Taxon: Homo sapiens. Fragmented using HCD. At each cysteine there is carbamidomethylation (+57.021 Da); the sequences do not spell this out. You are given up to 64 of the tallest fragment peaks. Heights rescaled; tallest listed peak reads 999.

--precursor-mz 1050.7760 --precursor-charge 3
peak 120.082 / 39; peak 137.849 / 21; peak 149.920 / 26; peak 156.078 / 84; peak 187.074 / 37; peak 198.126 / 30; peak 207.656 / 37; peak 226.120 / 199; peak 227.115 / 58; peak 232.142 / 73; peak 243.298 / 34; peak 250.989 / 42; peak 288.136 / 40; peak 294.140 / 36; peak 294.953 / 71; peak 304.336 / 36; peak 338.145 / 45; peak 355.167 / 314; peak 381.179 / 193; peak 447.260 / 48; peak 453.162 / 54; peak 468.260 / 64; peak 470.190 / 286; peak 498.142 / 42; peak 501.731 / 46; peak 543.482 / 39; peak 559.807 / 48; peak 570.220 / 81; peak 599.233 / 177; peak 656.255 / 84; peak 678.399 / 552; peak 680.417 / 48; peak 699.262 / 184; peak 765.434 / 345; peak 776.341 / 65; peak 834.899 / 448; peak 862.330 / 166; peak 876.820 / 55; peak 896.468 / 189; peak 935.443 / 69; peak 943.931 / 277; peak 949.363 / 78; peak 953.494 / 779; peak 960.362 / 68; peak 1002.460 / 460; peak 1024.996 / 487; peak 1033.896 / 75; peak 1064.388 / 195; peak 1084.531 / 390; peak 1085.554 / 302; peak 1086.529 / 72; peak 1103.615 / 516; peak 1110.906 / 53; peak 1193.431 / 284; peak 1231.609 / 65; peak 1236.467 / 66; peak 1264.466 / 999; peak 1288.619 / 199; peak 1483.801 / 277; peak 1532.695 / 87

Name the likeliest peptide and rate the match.
1) SSEEHEYSDEAPQEDEGFMGMSPLLQAH: 99%

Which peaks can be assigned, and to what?
120.082 is imm. F; 156.078 is y1; 187.074 is int. EG; 226.120 is y4-NH3 2+; 227.115 is y2; 338.145 is y3-NH3; 468.260 is y4; 470.190 is int. PQED; 570.220 is b5; 599.233 is int. PQEDE; 656.255 is int. PQEDEG; 678.399 is y6; 699.262 is b6; 765.434 is y7; 862.330 is b7; 896.468 is y8; 943.931 is y17 2+; 949.363 is b8; 953.494 is y9; 960.362 is b17 2+; 1033.896 is b18 2+; 1064.388 is b9; 1084.531 is y10; 1193.431 is b10; 1231.609 is y11; 1236.467 is a11; 1264.466 is b11; 1288.619 is y12; 1532.695 is y14